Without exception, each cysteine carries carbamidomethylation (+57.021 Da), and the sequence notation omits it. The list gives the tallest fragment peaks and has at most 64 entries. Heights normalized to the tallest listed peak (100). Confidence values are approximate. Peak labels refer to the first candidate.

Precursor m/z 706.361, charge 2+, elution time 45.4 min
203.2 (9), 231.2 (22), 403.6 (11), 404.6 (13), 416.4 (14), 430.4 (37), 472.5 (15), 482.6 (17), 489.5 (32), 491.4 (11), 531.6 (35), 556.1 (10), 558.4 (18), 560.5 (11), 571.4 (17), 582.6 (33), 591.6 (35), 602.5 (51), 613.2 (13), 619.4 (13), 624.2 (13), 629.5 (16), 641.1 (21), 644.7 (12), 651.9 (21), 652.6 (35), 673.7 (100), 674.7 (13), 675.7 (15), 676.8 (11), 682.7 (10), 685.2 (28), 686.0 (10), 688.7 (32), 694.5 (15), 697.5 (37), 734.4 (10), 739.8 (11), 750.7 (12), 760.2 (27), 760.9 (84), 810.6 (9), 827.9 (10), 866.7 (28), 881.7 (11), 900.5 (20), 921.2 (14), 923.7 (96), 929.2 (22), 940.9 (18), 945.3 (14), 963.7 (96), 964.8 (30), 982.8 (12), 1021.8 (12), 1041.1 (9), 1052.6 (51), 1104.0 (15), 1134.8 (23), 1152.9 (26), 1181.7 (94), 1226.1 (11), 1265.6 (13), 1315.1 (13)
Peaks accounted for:
m/z 430.4: y4
m/z 531.6: y5
m/z 602.5: y6
m/z 673.7: y7
m/z 760.9: y8
m/z 923.7: y9
m/z 1052.6: y10
m/z 1181.7: y11
m/z 591.6: y11²⁺
m/z 641.1: y12²⁺
m/z 231.2: b2
m/z 489.5: b4
m/z 652.6: b5
m/z 810.6: b7
m/z 881.7: b8
m/z 982.8: b9
m/z 1152.9: b11
m/z 1134.8: b11-H2O
m/z 203.2: a2
m/z 697.5: precursor-H2O²⁺
m/z 674.7: y7 isotope
Putative IDs:
1. MVEEYSAATGILK - very high
Mods: none
Theoretical neutral mass: 1410.7065 Da
Cleavages seen: 10 of 12
Stretches of unproven order: G10-I11, L12-K13

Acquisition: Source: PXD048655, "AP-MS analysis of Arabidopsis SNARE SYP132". Sample organism: Arabidopsis thaliana. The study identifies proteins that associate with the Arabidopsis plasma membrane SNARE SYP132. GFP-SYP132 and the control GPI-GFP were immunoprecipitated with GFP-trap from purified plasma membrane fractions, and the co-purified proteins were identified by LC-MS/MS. Sample conditions: material: plasma membrane fraction, GFP-trap co-immunoprecipitate. For digestion, trypsin was used. Spectra were acquired by CID fragmentation; the instrument was LTQ Orbitrap Elite. Fragment m/z values are accurate only to about 0.5.